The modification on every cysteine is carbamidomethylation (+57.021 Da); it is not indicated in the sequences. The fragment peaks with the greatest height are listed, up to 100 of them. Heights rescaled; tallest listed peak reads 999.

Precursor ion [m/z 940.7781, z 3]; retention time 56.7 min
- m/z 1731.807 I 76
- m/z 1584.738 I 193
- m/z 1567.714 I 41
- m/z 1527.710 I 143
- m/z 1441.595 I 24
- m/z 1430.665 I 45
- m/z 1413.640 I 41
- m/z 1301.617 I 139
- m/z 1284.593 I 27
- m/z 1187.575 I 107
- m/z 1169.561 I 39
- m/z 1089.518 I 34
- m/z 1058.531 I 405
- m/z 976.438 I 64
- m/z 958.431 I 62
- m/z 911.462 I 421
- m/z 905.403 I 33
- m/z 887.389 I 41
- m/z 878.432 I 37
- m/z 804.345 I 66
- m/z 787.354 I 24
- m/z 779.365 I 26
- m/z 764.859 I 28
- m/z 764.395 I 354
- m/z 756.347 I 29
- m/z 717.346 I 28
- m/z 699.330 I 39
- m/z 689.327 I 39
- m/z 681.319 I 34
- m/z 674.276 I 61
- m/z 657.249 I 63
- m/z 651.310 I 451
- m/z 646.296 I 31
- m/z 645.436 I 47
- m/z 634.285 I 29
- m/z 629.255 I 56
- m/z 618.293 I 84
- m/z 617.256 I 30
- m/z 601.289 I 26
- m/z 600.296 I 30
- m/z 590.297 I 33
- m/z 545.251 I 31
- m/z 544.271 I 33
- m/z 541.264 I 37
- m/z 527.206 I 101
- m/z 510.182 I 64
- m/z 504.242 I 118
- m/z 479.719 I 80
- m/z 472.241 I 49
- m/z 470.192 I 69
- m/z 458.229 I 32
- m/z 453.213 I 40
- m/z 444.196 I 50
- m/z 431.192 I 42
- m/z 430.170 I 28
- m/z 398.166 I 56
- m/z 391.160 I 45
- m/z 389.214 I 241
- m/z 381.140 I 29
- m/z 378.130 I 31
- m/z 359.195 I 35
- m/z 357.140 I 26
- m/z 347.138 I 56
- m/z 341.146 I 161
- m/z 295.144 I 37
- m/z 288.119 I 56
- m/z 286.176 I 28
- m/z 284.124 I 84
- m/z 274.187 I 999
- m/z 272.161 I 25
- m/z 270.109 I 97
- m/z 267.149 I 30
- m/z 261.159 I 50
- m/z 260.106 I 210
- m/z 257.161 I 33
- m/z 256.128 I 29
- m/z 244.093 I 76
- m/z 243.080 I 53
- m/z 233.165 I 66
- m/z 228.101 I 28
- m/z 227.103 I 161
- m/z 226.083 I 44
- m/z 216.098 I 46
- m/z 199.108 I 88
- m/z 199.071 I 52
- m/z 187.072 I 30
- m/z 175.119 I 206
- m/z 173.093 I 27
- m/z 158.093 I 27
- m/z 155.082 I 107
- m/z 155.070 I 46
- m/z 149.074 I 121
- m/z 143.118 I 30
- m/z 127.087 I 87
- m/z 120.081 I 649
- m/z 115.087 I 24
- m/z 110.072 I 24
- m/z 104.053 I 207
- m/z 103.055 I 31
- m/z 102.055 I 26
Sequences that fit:
- MQSTGIADTALFGPENEFFIFDDVR 99%
Modified residues: none
Mass error: +0.4 ppm
Annotated peaks: 102.055 is imm. E, 104.053 is imm. M, 120.081 is imm. F, 127.087 is int GP-CO, 155.082 is int GP, 158.093 is y1-NH3, 173.093 is int TA, 175.119 is y1, 187.072 is int AD, 199.108 is int PE-CO, 216.098 is int QS, 226.083 is int EN-H2O, 227.103 is int PE, 233.165 is int LF-CO, 243.080 is b2-NH3, 244.093 is int EN, 257.161 is y2-NH3, 260.106 is b2, 261.159 is int LF, 267.149 is int FF-CO, 270.109 is int ADT-H2O, 272.161 is int TGI, 274.187 is y2, 284.124 is int GPE, 286.176 is int TAL, 288.119 is int ADT, 295.144 is int FF, 341.146 is int PEN, 347.138 is b3, 359.195 is int STGI, 378.130 is int FDD, 389.214 is y3, 391.160 is int NEF, 398.166 is int GPEN, 431.192 is int FGPE, 470.192 is int PENE, 504.242 is y4, 590.297 is a6, 617.256 is int PENEF, 618.293 is b6, 634.285 is y5-NH3, 651.310 is y5, 689.327 is b7, 764.395 is y6, 887.389 is b9-H2O, 905.403 is b9, 911.462 is y7, 958.431 is b10-H2O, 976.438 is b10, 1058.531 is y8, 1089.518 is b11, 1169.561 is y9-H2O, 1187.575 is y9, 1284.593 is y10-NH3, 1301.617 is y10, 1413.640 is y11-NH3, 1430.665 is y11, 1527.710 is y12, 1567.714 is y13-NH3, 1584.738 is y13, 1731.807 is y14

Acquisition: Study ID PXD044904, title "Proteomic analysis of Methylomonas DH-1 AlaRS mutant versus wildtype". Taxon: Methylomonas sp. Cell lysate proteins (100 µg) in TEAB reduced with DTT, alkylated with IAA, trypsin-digested, desalted on Oasis HLB; nanoLC on PepMap C18 50 cm, 130 min gradient; Q Exactive Plus positive mode, data-dependent top 12. Peptides were generated by digestion with trypsin. Fragmentation: HCD; instrument: Q Exactive Plus.